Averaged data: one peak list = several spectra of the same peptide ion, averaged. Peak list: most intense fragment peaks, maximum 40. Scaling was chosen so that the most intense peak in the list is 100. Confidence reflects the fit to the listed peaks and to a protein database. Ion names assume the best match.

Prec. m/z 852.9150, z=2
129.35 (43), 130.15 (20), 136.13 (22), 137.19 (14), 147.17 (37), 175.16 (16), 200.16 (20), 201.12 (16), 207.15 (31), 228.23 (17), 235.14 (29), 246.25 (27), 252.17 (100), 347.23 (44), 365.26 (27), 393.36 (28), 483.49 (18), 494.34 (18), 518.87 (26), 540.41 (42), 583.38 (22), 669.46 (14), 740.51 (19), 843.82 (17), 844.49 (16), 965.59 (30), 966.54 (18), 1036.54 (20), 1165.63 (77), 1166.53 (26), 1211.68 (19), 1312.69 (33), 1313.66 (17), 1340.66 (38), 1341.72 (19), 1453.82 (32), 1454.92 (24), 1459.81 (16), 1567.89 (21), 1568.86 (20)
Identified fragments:
ion	m/z
y(1) +K	147.17
y(2) +V	246.25
y(3) +F	393.36
y(4) +F	540.41
y(5) +E	669.46
y(6) +A	740.51
y(10)	1211.68
y(11) +E	1340.66
y(12) +I	1453.82
y(13) +N	1567.89
b(2) +HN	252.17
b(3) +I	365.26
b(4) +E	494.34
b(8)	965.59
b(8)^2	483.49
b(9) +A	1036.54
b(9)^2	518.87
b(10) +E	1165.63
b(10)^2	583.38
b(11) +F	1312.69
b(12) +F	1459.81
y(2)-H2O	228.23
b(2)-NH3	235.14
b(3)-H2O	347.23
precursor-H2O^2	843.82
b(8) M+1	966.54
b(10) M+1	1166.53
b(11) M+1	1313.66
y(11) M+1	1341.72
y(12) M+1	1454.92
y(13) M+1	1568.86
Best hit: HNIENEDLAEFFVK
ID confidence: near certain, 99%
Modified residues: none

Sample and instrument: Taxonomy: Zea mays. The experiment used HCD for fragmentation. Fragment masses are of low resolution, good to about 0.5 m/z.